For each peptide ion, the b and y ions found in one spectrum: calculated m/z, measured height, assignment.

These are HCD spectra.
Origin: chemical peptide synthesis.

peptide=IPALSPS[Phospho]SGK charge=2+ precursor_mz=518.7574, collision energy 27
147.113 ... 140 "y(1)"
204.134 ... 40 "y(2)"
211.144 ... 150 "b(2)"
282.181 ... 190 "b(3)"
395.265 ... 50 "b(4)"
462.215 ... 1000 "y(9)(2+)"
482.297 ... 110 "b(5)"
555.217 ... 110 "y(5)"
642.249 ... 200 "y(6)"
755.333 ... 130 "y(7)"
826.371 ... 220 "y(8)"
923.423 ... 160 "y(9)"

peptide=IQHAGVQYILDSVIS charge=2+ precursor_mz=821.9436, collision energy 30
110.071 ... 73 "imm. H"
219.134 ... 524 "y(2)"
242.150 ... 49 "b(2)"
379.209 ... 85 "b(3)"
449.233 ... 476 "b(8)(2+)"
450.246 ... 134 "b(4)"
505.775 ... 805 "b(9)(2+)"
507.267 ... 49 "b(5)"
562.317 ... 293 "b(10)(2+)"
606.336 ... 207 "b(6)"
619.830 ... 293 "b(11)(2+)"
633.345 ... 110 "y(6)"
663.346 ... 354 "b(12)(2+)"
712.880 ... 61 "b(13)(2+)"
734.394 ... 366 "b(7)"
897.458 ... 768 "b(8)"
1010.542 ... 1000 "b(9)"
1123.626 ... 232 "b(10)"
1238.653 ... 219 "b(11)"
1325.685 ... 171 "b(12)"
1424.753 ... 195 "b(13)"

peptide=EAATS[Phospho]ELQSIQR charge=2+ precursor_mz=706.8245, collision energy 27
175.119 ... 230 "y(1)"
201.087 ... 240 "b(2)"
272.124 ... 190 "b(3)"
303.178 ... 430 "y(2)"
373.172 ... 70 "b(4)"
416.262 ... 190 "y(3)"
503.294 ... 1000 "y(4)"
606.785 ... 160 "y(10)(2+)"
631.352 ... 970 "y(5)"
642.303 ... 40 "y(11)(2+)"
669.213 ... 40 "b(6)"
744.436 ... 560 "y(6)"
782.297 ... 50 "b(7)"
873.479 ... 210 "y(7)"
910.355 ... 40 "b(8)"
1040.477 ... 320 "y(8)"
1141.525 ... 150 "y(9)"
1212.562 ... 90 "y(10)"

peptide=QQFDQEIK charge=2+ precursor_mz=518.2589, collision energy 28
147.113 ... 450 "y(1)"
257.124 ... 120 "b(2)"
260.197 ... 340 "y(2)"
389.239 ... 150 "y(3)"
390.200 ... 120 "y(6)(2+)"
517.298 ... 250 "y(4)"
632.325 ... 600 "y(5)"
776.321 ... 30 "b(6)"
779.393 ... 1000 "y(6)"

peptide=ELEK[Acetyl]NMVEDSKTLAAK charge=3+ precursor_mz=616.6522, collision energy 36
147.113 ... 410 "y(1)"
218.150 ... 330 "y(2)"
243.134 ... 250 "b(2)"
289.187 ... 260 "y(3)"
316.211 ... 20 "y(6)(2+)"
359.727 ... 260 "y(7)(2+)"
372.177 ... 20 "b(3)"
402.271 ... 230 "y(4)"
417.240 ... 120 "y(8)(2+)"
481.761 ... 230 "y(9)(2+)"
503.319 ... 430 "y(5)"
531.295 ... 280 "y(10)(2+)"
542.282 ... 20 "b(4)"
596.816 ... 190 "y(11)(2+)"
631.414 ... 110 "y(6)"
653.837 ... 220 "y(12)(2+)"
656.325 ... 110 "b(5)"
718.446 ... 310 "y(7)"
738.890 ... 70 "y(13)(2+)"
787.365 ... 60 "b(6)"
833.473 ... 460 "y(8)"
886.434 ... 30 "b(7)"
962.515 ... 1000 "y(9)"
1061.584 ... 530 "y(10)"
1192.624 ... 130 "y(11)"
1306.667 ... 130 "y(12)"

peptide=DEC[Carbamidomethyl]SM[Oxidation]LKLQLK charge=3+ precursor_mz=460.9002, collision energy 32
147.113 ... 500 "y(1)"
245.077 ... 380 "b(2)"
260.197 ... 390 "y(2)"
315.221 ... 90 "y(5)(2+)"
371.763 ... 130 "y(6)(2+)"
388.255 ... 150 "y(3)"
405.107 ... 30 "b(3)"
445.281 ... 200 "y(7)(2+)"
488.797 ... 1000 "y(8)(2+)"
501.340 ... 570 "y(4)"
568.812 ... 880 "y(9)(2+)"
629.434 ... 360 "y(5)"
633.333 ... 40 "y(10)(2+)"
742.519 ... 380 "y(6)"
889.554 ... 100 "y(7)"
976.586 ... 30 "y(8)"

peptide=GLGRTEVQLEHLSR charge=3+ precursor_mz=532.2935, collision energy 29
171.113 ... 160 "b(2)"
175.119 ... 80 "y(1)"
256.651 ... 580 "y(4)(2+)"
262.151 ... 230 "y(2)"
321.172 ... 80 "y(5)(2+)"
357.201 ... 90 "b(7)(2+)"
375.235 ... 360 "y(3)"
377.714 ... 310 "y(6)(2+)"
421.230 ... 360 "b(8)(2+)"
441.743 ... 60 "y(7)(2+)"
477.772 ... 160 "b(9)(2+)"
491.277 ... 150 "y(8)(2+)"
512.294 ... 1000 "y(4)"
542.293 ... 70 "b(10)(2+)"
610.823 ... 350 "b(11)(2+)"
614.326 ... 420 "b(6)"
641.337 ... 870 "y(5)"
667.365 ... 80 "b(12)(2+)"
710.881 ... 60 "b(13)(2+)"
712.884 ... 510 "y(12)(2+)"
713.394 ... 810 "b(7)"
754.421 ... 620 "y(6)"
841.453 ... 650 "b(8)"
882.479 ... 150 "y(7)"
954.537 ... 230 "b(9)"
1083.579 ... 300 "b(10)"

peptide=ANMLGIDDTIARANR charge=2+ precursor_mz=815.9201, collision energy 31
175.119 ... 355 "y(1)"
186.087 ... 355 "b(2)"
289.162 ... 32 "y(2)"
317.128 ... 452 "b(3)"
360.199 ... 97 "y(3)"
401.238 ... 645 "y(7)(2+)"
430.212 ... 97 "b(4)"
458.752 ... 1000 "y(8)(2+)"
487.233 ... 97 "b(5)"
516.265 ... 97 "y(9)(2+)"
572.807 ... 32 "y(10)(2+)"
587.337 ... 32 "y(5)"
600.317 ... 65 "b(6)"
601.318 ... 97 "y(11)(2+)"
657.860 ... 129 "y(12)(2+)"
715.344 ... 97 "b(7)"
723.380 ... 194 "y(13)(2+)"
780.402 ... 65 "y(14)(2+)"
801.469 ... 290 "y(7)"
830.371 ... 65 "b(8)"
916.496 ... 161 "y(8)"
1031.523 ... 65 "y(9)"
1201.628 ... 65 "y(11)"
1271.641 ... 32 "b(12)"
1456.721 ... 129 "b(14)"

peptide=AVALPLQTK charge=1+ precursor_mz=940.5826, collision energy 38
147.113 ... 70 "y(1)"
171.113 ... 700 "b(2)"
242.150 ... 1000 "b(3)"
248.160 ... 110 "y(2)"
355.234 ... 50 "b(4)"
376.219 ... 190 "y(3)"
452.287 ... 100 "b(5)"
489.303 ... 110 "y(4)"
586.356 ... 480 "y(5)"
699.440 ... 50 "y(6)"
770.477 ... 30 "y(7)"

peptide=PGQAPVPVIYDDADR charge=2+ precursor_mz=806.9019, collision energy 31
155.081 ... 40 "b(2)"
175.119 ... 100 "y(1)"
283.140 ... 690 "b(3)"
354.177 ... 500 "b(4)"
361.183 ... 110 "y(3)"
434.196 ... 20 "y(7)(2+)"
451.230 ... 80 "b(5)"
476.210 ... 120 "y(4)"
532.256 ... 110 "y(9)(2+)"
550.298 ... 130 "b(6)"
591.237 ... 30 "y(5)"
630.317 ... 20 "y(11)(2+)"
665.836 ... 20 "y(12)(2+)"
746.420 ... 20 "b(8)"
754.300 ... 90 "y(6)"
867.384 ... 100 "y(7)"
966.453 ... 30 "y(8)"
1063.505 ... 750 "y(9)"
1162.574 ... 60 "y(10)"
1259.627 ... 1000 "y(11)"
1330.664 ... 160 "y(12)"
1515.744 ... 30 "y(14)"

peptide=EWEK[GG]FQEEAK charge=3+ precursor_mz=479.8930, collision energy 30
147.113 ... 450 "y(1)"
218.150 ... 750 "y(2)"
302.650 ... 50 "y(5)(2+)"
316.129 ... 60 "b(2)"
347.193 ... 260 "y(3)"
376.185 ... 100 "y(6)(2+)"
476.235 ... 1000 "y(4)"
497.254 ... 210 "y(7)(2+)"
604.294 ... 880 "y(5)"
751.362 ... 780 "y(6)"